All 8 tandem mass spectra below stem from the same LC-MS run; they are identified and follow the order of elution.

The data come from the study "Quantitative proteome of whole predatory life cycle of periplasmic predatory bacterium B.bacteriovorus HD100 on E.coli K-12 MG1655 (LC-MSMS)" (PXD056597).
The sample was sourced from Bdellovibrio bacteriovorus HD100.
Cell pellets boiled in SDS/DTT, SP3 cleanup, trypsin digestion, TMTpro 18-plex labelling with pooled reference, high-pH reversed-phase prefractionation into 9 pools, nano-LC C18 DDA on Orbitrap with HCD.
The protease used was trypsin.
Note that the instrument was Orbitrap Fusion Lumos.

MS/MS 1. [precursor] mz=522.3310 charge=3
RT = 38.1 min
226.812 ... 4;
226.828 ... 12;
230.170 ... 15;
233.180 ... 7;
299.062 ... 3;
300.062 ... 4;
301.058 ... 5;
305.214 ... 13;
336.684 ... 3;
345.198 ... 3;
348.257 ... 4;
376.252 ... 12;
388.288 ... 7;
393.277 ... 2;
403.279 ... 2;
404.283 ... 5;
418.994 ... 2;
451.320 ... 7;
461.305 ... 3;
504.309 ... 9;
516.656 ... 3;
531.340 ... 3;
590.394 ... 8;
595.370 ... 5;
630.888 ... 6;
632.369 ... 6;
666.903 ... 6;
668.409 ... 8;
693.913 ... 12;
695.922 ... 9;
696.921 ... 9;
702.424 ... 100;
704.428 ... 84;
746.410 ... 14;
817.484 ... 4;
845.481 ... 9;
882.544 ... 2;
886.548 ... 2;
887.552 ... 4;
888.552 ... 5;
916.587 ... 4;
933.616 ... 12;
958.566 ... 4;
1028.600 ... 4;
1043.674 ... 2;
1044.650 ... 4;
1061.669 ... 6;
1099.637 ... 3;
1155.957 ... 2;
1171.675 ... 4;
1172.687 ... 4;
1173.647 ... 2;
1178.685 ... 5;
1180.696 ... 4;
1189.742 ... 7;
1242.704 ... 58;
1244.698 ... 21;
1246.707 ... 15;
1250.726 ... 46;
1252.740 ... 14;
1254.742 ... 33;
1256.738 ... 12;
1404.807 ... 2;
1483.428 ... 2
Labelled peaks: y6 933.616; y7 +Q 1061.669; y7²⁺ 531.340; y8 +Q 1189.742; y8²⁺ 595.370; b1 +(+304.21)-A 376.252; b2 +Q 504.309; b3 +Q 632.369; b5 +GG 746.410; b6 +V 845.481; b7 +L 958.566; y2-NH3 590.394; y6-NH3 916.587; y7-NH3 1044.650; a1 348.257; a6 817.484; precursor-NH3³⁺ 516.656; tag ion 305.214
ID: (+304.21)-AQQGGVLK(+304.21)R
P(correct): 0.99

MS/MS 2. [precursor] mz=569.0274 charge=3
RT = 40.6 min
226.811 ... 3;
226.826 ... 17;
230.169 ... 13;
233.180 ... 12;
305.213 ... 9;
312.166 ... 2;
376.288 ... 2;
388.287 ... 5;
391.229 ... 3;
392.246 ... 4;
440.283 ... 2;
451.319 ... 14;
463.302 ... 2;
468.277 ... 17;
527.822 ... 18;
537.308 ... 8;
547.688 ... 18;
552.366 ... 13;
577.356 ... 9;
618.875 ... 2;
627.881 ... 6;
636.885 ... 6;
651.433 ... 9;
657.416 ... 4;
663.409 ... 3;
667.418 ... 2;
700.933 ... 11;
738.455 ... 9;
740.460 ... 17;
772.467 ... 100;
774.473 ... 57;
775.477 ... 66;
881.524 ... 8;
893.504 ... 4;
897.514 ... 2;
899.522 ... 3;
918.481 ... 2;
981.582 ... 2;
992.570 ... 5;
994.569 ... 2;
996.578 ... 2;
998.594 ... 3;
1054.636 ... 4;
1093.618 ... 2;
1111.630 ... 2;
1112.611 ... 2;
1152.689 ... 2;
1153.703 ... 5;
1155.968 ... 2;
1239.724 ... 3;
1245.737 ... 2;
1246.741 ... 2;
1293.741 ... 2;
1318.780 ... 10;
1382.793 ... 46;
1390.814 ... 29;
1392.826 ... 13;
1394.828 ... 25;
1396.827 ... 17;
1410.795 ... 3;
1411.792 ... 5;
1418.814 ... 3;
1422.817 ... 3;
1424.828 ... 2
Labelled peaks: y1 +K(+304.21) 451.319; y2 +T 552.366; y3 +V 651.433; y5 +TE 881.524; y6²⁺ +K(+304.21) 657.416; b1 +(+304.21)-S 392.246; b3²⁺ +K(+304.21)T 463.302; b4 +E 1054.636; b4²⁺ 527.822; b5 +V 1153.703; b5²⁺ 577.356; b6²⁺ +T 627.881; b6-H2O²⁺ 618.875; tag ion 305.213
ID: (+304.21)-SK(+304.21)TEVTK(+304.21)
P(correct): 0.90

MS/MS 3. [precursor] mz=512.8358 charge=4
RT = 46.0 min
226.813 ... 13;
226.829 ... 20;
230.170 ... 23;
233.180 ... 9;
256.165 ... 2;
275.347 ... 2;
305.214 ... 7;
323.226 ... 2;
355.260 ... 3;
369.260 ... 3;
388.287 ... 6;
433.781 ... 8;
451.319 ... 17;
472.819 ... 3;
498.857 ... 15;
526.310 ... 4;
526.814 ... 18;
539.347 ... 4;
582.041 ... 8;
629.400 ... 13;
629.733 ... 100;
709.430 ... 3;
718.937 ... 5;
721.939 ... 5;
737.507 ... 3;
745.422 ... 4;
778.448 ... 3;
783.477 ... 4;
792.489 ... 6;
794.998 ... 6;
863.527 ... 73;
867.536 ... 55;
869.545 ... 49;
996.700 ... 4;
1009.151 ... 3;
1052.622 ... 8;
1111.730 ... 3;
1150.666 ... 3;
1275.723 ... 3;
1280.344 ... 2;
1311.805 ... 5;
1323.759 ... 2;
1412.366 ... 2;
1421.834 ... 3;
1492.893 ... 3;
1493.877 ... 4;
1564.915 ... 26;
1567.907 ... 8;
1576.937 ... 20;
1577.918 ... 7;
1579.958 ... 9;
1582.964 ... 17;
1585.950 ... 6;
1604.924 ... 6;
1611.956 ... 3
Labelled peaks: y1 +K(+304.21) 451.319; y3 +LK(+304.21) 996.700; y3²⁺ 498.857; y4 +D 1111.730; y6 +EA 1311.805; b1 +(+304.21)-K(+304.21) 737.507; b1²⁺ 369.260; b2²⁺ +E 433.781; b4 +AD 1052.622; b4²⁺ 526.814; tag ion 305.214
ID: (+304.21)-K(+304.21)EADLK(+304.21)K(+304.21)
P(correct): 0.90

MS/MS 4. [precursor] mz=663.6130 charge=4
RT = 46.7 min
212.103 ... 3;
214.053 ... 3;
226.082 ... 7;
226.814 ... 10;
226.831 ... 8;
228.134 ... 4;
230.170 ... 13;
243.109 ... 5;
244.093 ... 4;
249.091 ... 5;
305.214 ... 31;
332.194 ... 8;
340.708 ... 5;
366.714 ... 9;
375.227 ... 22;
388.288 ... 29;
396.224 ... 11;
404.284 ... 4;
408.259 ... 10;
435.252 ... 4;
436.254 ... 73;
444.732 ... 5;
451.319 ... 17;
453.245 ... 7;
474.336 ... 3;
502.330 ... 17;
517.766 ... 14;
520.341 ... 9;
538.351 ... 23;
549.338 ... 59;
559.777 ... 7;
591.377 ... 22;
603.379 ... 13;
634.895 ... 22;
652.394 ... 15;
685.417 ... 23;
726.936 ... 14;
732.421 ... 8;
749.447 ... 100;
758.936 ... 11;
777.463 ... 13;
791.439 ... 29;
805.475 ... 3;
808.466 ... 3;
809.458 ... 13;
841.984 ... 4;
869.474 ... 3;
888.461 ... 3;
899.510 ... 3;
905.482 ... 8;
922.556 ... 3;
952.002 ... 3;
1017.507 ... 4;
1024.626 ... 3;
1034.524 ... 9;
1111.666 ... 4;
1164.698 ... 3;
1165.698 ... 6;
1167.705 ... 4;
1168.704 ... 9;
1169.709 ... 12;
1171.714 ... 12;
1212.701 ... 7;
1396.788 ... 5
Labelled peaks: y1 +K(+304.21) 451.319; y2 +S 538.351; y3 +N 652.394; y4 +P 749.447; y4²⁺ 375.227; y5²⁺ +K(+304.21) 591.377; y6²⁺ +S 634.895; y7²⁺ +T 685.417; y8²⁺ +M(+15.99) 758.936; y9²⁺ +T 809.458; b1 +(+304.21)-M 436.254; b2 +I 549.338; b4 +NQ 791.439; b5 +N 905.482; b6 +E 1034.524; b11²⁺ 952.002; y2-H2O 520.341; y4-NH3 732.421; y4-NH3²⁺ 366.714; y8-CH4SO²⁺ 726.936; y9-CH4SO²⁺ 777.463; b5-NH3 888.461; b6-NH3 1017.507; a1 408.259; internal PN 212.103; internal NE-H2O 226.082; internal IN 228.134; internal NQ 243.109; internal NE 244.093; internal TM(+15.99) 249.091; tag ion 305.214
ID: (+304.21)-MINQNETM(+15.99)TSK(+304.21)PNSK(+304.21)
P(correct): 0.99

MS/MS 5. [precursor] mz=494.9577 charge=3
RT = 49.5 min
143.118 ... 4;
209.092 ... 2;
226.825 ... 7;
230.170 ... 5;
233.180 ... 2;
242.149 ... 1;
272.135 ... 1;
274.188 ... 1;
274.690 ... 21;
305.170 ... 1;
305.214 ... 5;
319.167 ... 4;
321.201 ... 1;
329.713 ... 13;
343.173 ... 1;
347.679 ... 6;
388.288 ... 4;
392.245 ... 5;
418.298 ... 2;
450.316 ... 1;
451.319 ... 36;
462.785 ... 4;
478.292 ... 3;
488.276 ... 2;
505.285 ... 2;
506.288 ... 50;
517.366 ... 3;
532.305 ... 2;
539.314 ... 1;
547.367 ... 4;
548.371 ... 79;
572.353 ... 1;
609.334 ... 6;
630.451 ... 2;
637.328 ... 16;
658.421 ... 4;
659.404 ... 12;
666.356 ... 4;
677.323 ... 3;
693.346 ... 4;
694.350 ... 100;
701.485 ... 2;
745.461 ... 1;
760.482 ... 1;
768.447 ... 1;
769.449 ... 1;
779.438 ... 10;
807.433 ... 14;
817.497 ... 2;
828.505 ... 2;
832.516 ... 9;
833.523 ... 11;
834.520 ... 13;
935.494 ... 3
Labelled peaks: y1 +K(+304.21) 451.319; y2 +P 548.371; y2²⁺ 274.690; b1 +(+304.21)-S 392.245; b2 +N 506.288; b3 +M 637.328; b4 +G 694.350; b5 +I 807.433; b6 +Q 935.494; y3-H2O 658.421; y3-NH3 659.404; b2-H2O 488.276; b4-NH3 677.323; a2 478.292; a3 609.334; a4 666.356; a5 779.438; internal IQ 242.149; tag ion 305.214
ID: (+304.21)-SNMGIQPK(+304.21)
P(correct): 0.99

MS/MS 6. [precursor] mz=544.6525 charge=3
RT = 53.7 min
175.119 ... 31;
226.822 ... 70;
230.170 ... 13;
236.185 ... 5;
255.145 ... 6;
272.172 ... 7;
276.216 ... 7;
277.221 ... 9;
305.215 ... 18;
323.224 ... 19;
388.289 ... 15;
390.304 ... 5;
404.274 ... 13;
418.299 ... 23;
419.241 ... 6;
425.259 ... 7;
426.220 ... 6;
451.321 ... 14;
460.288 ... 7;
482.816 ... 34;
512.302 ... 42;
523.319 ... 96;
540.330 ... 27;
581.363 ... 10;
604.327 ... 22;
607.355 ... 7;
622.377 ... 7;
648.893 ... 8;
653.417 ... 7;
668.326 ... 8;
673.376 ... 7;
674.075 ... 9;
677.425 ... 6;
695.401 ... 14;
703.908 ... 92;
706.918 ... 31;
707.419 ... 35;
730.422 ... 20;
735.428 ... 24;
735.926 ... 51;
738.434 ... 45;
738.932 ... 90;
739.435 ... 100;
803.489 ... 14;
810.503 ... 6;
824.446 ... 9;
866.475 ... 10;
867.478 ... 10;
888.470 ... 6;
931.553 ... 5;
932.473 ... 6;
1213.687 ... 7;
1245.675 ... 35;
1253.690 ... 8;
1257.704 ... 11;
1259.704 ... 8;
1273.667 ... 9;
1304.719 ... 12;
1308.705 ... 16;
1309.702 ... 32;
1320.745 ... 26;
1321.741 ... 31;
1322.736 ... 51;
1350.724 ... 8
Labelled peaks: y1 +R 175.119; y2 +P 272.172; y3 +F 419.241; y5²⁺ +IK(+304.21) 482.816; y6²⁺ +D 540.330; b3 +(+304.21)-M(+15.99)TD 668.326; b5²⁺ +IK(+304.21) 607.355; y2-NH3 255.145; b3-CH4SO 604.327; precursor-CH4SO³⁺ 523.319; tag ion 305.215
ID: (+304.21)-M(+15.99)TDIK(+304.21)FPR
P(correct): 0.90

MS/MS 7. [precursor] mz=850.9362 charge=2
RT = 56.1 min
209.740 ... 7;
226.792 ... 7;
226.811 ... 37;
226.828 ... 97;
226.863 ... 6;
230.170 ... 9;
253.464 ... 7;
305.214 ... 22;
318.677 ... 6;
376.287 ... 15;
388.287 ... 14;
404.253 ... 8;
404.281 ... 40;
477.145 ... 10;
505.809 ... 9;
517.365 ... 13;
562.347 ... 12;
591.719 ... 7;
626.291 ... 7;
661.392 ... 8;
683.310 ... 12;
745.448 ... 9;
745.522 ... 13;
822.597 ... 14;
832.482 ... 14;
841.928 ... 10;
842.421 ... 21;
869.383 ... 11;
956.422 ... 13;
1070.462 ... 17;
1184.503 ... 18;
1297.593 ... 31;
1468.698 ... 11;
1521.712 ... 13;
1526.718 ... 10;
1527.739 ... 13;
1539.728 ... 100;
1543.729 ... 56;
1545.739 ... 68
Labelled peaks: y6 626.291; y7 +G 683.310; y8 +W 869.383; y9 +S 956.422; y10 +N 1070.462; y11 +N 1184.503; y12 +I 1297.593; b1 +(+304.21)-V 404.281; b2 +I 517.365; b4 +NN 745.448; b5 +S 832.482; a1 376.287; precursor-H2O²⁺ 841.928; precursor-NH3²⁺ 842.421; tag ion 305.214
ID: (+304.21)-VINNSWGGSGYSR
P(correct): 0.99

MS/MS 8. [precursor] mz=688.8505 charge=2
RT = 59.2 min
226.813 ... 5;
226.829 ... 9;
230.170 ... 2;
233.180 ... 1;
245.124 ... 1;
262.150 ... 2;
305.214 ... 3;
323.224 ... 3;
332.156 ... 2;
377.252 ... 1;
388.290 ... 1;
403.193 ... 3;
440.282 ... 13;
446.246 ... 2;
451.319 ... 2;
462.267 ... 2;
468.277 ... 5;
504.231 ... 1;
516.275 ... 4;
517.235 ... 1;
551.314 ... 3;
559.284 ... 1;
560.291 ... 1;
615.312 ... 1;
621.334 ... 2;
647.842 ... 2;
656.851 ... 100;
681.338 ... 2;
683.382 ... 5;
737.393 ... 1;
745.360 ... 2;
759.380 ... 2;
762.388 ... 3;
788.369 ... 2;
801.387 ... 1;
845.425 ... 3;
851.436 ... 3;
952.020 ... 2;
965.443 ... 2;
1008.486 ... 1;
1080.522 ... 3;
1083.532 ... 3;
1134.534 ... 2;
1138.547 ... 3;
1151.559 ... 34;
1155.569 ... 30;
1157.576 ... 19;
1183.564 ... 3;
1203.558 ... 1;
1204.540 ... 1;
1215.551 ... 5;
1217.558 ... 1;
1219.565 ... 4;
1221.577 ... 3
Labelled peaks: y2 +SR 262.150; y4 +LS 462.267; y6 +WN 762.388; b1 +(+304.21)-Y 468.277; b2 +M(+15.99) 615.312; b3 +W 801.387; y2-NH3 245.124; y3-NH3 332.156; y5-NH3 559.284; y6-NH3 745.360; y7-CH4SO 845.425; b2-CH4SO 551.314; b3-CH4SO 737.393; b4-CH4SO 851.436; a1 440.282; precursor-CH4SO²⁺ 656.851; tag ion 305.214
ID: (+304.21)-YM(+15.99)WNLSSR
P(correct): 0.90